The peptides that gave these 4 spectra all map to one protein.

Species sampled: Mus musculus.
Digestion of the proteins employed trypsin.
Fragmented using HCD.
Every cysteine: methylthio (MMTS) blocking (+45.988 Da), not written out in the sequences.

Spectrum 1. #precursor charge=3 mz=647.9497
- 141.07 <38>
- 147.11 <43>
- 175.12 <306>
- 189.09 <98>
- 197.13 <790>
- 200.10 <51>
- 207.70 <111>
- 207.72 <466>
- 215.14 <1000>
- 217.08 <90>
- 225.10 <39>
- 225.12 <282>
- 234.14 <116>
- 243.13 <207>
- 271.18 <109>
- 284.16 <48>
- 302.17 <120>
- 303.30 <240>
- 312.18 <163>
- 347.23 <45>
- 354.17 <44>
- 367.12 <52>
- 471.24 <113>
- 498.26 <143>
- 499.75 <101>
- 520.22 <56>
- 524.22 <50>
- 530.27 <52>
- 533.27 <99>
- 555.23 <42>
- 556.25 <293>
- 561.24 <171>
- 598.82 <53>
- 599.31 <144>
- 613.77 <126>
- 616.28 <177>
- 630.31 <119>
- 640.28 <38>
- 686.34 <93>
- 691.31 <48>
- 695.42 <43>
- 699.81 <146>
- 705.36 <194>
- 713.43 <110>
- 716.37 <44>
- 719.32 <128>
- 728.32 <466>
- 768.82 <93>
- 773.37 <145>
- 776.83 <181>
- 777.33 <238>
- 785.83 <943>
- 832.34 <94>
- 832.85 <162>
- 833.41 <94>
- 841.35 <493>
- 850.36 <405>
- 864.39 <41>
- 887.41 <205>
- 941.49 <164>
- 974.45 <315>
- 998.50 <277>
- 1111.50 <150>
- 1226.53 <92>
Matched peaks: [(175.12, "y1 +R"), (312.18, "y2 +H"), (498.26, "y3 +W"), (599.31, "y4 +T"), (686.34, "y5 +S"), (773.37, "y6 +S"), (887.41, "y7 +N"), (974.45, "y8 +S"), (1111.50, "y9 +H"), (556.25, "y9++"), (1226.53, "y10 +D"), (613.77, "y10++"), (699.81, "y12++ +TA"), (728.32, "y13++ +G"), (785.83, "y14++ +N(deam)"), (524.22, "y14+++"), (850.36, "y15++ +E"), (243.13, "b2 +EL"), (640.28, "y11-H2O++"), (719.32, "y13-H2O++"), (776.83, "y14-H2O++"), (777.33, "y14-NH3++"), (841.35, "y15-H2O++"), (225.12, "b2-H2O"), (354.17, "b3-H2O"), (215.14, "a2"), (189.09, "int ST"), (225.10, "int HS")]
Best candidate: ELEN(deam)GTADHSNSSTWHR
Estimated confidence: 99%
Close rivals: nothing close

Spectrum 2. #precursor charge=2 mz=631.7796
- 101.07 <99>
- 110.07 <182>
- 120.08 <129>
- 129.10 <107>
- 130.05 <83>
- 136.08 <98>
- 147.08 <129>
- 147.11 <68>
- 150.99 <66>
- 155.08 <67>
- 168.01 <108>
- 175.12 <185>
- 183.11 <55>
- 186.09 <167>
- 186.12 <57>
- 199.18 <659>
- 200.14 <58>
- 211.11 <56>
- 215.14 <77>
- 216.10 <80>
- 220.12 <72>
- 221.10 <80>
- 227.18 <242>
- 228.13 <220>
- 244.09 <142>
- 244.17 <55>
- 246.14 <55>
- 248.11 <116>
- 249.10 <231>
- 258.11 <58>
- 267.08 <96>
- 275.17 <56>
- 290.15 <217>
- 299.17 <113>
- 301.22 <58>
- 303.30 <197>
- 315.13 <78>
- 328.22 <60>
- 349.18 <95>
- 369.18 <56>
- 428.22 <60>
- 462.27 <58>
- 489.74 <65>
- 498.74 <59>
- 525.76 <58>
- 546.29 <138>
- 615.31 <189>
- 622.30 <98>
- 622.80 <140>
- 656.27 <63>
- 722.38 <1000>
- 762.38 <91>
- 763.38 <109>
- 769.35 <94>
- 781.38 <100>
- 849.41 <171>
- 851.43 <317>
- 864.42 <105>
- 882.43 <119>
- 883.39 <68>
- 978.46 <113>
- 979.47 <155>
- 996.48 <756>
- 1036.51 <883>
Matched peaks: [(168.01, "y1 +C"), (267.08, "y2 +V"), (228.13, "b2 +LN"), (781.38, "b7"), (882.43, "b8 +T"), (996.48, "b9 +N"), (498.74, "b9++"), (211.11, "b2-NH3"), (763.38, "b7-H2O"), (864.42, "b8-H2O"), (978.46, "b9-H2O"), (489.74, "b9-H2O++"), (200.14, "a2"), (110.07, "imm(H)")]
Best candidate: LNLSHSETNVC
Estimated confidence: 99%
Close rivals: nothing close

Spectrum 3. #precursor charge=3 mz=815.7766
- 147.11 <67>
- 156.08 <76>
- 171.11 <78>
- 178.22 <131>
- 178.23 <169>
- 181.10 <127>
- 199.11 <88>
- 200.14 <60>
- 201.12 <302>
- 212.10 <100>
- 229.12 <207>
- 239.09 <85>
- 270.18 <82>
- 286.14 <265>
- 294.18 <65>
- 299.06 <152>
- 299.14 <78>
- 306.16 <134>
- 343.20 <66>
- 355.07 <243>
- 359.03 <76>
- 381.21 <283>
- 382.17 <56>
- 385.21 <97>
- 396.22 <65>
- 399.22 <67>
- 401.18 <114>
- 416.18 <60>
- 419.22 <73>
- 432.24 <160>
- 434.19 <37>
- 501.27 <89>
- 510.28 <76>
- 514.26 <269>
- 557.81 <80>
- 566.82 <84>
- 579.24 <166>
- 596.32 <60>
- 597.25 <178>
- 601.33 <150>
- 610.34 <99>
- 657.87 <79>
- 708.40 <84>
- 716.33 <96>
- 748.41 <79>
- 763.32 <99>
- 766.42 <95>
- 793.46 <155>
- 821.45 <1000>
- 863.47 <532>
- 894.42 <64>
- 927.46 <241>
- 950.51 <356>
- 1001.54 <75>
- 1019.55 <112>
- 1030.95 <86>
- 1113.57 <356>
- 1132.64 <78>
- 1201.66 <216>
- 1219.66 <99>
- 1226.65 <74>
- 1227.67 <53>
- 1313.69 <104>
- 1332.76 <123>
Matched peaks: [(156.08, "y1 +H"), (596.32, "y5"), (766.42, "y7 +GL"), (863.47, "y8 +P"), (432.24, "y8++"), (950.51, "y9 +S"), (1113.57, "y10 +Y"), (1226.65, "y11 +L"), (1313.69, "y12 +S"), (401.18, "b3 +RED"), (514.26, "b4 +L"), (306.16, "b5++ +P"), (821.45, "b7 +PL"), (1019.55, "b9 +PT"), (510.28, "b9++"), (1132.64, "b10 +L"), (566.82, "b10++"), (1219.66, "b11 +S"), (610.34, "b11++"), (1332.76, "b12 +L"), (748.41, "b13++ +Y"), (1001.54, "b9-H2O"), (501.27, "b9-H2O++"), (557.81, "b10-H2O++"), (1201.66, "b11-H2O"), (601.33, "b11-H2O++"), (657.87, "b12-H2O++"), (793.46, "a7"), (171.11, "int GL"), (181.10, "int PT-H2O"), (199.11, "int PT"), (201.12, "int LS"), (229.12, "int DL"), (396.22, "int PGLQ"), (399.22, "int PTLS")]
Best candidate: REDLPPLPTLSLYSPGLQQLAH
Estimated confidence: 99%
Close rivals: nothing close

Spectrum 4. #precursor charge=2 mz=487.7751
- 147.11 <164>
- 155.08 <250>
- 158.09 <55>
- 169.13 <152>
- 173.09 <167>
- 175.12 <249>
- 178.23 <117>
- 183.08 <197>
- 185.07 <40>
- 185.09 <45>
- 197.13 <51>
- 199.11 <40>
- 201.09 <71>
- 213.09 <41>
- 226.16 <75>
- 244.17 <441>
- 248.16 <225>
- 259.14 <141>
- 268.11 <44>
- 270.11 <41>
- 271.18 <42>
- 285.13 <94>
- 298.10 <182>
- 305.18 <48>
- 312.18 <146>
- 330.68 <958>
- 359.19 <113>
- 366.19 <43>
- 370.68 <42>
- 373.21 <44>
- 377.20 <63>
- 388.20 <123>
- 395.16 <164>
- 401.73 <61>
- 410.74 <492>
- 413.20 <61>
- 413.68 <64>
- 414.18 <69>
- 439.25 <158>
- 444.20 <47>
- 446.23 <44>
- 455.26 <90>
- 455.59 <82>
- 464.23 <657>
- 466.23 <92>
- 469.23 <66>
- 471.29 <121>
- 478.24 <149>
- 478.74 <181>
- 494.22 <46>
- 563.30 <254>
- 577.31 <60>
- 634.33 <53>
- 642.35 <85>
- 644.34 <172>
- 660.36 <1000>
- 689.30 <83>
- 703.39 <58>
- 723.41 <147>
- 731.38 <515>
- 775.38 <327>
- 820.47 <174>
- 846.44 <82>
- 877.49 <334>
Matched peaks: [(147.11, "y1 +K"), (244.17, "y2 +P"), (373.21, "y3 +E"), (723.41, "y6 +PRP"), (820.47, "y7 +P"), (410.74, "y7++"), (877.49, "y8 +G"), (439.25, "y8++"), (155.08, "b2 +PG"), (731.38, "b7"), (366.19, "b7++"), (226.16, "y2-H2O"), (401.73, "y7-H2O++"), (703.39, "a7"), (577.31, "int PPRPE")]
Best candidate: PGPPRPEPK
Estimated confidence: 99%
Close rivals: nothing close

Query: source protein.
Inactive tyrosine-protein kinase PRAG1 (Prag1, Q571I4).

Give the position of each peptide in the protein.
PGPPRPEPK (402-410), ELENGTADHSNSSTWHR (632-648), LNLSHSETNVC (823-833), REDLPPLPTLSLYSPGLQQLAH (1251-1272).

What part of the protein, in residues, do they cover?
The coverage comes to 59 of 1373 residues, or 4%.